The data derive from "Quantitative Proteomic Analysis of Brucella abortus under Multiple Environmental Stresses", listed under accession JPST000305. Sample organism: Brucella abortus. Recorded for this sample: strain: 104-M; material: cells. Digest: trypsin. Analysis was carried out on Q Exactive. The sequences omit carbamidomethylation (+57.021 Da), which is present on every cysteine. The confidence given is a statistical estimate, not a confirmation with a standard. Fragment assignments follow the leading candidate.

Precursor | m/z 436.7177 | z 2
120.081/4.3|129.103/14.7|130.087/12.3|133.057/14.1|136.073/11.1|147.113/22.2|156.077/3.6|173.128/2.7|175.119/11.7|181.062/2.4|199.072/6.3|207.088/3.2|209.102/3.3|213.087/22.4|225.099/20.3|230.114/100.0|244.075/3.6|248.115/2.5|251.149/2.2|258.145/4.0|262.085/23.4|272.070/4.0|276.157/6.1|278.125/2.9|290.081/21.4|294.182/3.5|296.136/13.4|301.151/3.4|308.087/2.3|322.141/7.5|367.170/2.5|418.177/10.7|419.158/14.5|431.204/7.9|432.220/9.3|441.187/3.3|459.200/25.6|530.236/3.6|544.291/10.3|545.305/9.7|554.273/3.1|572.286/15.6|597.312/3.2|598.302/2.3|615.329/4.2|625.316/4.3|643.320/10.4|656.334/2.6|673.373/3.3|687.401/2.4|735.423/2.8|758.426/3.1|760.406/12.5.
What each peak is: 230.114 = y2, 301.151 = y3, 225.099 = b2, 296.136 = b3, 459.200 = b4, 572.286 = b5, 643.320 = b6, 213.087 = y2-NH3, 207.088 = b2-H2O, 278.125 = b3-H2O, 441.187 = b4-H2O, 554.273 = b5-H2O, 625.316 = b6-H2O, 431.204 = a4, 544.291 = a5, 615.329 = a6, 322.141 = internal SAY
Ranked matches: {"HSAYIAPN": "98%"}
PTMs: none; Mass error: +2.3 ppm; Intensity explained: 49%; Bonds covered: 5 of 7; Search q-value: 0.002; Protein: 2,3,4,5-tetrahydropyridine-2,6-dicarboxylate N-succinyltransferase (dapD, Q576T5); Observed mass: 871.421 Da; Order not shown by the fragments: H1-S2, P7-N8